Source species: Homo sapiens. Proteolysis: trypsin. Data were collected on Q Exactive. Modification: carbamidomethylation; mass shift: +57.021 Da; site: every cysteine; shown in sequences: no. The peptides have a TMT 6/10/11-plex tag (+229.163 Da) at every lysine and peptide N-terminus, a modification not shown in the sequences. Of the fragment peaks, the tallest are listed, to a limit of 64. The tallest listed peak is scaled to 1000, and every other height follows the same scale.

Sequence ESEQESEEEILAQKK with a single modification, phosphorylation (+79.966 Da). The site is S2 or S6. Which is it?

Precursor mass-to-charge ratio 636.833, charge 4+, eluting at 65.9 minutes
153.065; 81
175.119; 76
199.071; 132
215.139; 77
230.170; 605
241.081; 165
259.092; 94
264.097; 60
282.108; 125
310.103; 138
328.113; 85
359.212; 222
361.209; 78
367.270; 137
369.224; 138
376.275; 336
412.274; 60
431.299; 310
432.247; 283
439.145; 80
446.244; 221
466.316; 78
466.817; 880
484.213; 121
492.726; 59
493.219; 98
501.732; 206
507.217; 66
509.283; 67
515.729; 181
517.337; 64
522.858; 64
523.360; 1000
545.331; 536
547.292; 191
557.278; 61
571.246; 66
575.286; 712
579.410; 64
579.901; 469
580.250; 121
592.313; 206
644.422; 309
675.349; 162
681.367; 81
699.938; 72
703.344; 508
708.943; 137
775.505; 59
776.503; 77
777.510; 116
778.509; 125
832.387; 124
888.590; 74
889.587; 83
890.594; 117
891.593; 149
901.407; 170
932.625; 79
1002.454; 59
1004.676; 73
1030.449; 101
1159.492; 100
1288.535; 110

S6 carries the modification: ESEQES[+79.9663]EEEILAQKK. The assignment to S6 agrees with b2 at 446.244, b3 at 575.286 and b4 at 703.344, while the assignment to S2 does not.

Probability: 0.99
Marked peaks: y5(2+) at 523.360 | y4(2+) at 466.817 | b3 at 575.286 | intact tag at 230.170 | b4 at 703.344 | y6(2+) at 579.901 | y1 at 376.275 | y3(2+) at 431.299 | y7(2+) at 644.422 | b1 at 359.212 | b2 at 446.244 | a3 at 547.292 | b6-H3PO4 at 901.407 | int(EE-H2O) at 241.081 | a4 at 675.349 | y2(2+) at 367.270 | y8(2+) at 708.943 | b5 at 832.387 | b9-H3PO4 at 1288.535 | b7-H3PO4 at 1030.449 | b8-H3PO4 at 1159.492 | int(EE) at 259.092 | y4 at 932.625 | y8-H2O(2+) at 699.938 | b3-H2O at 557.278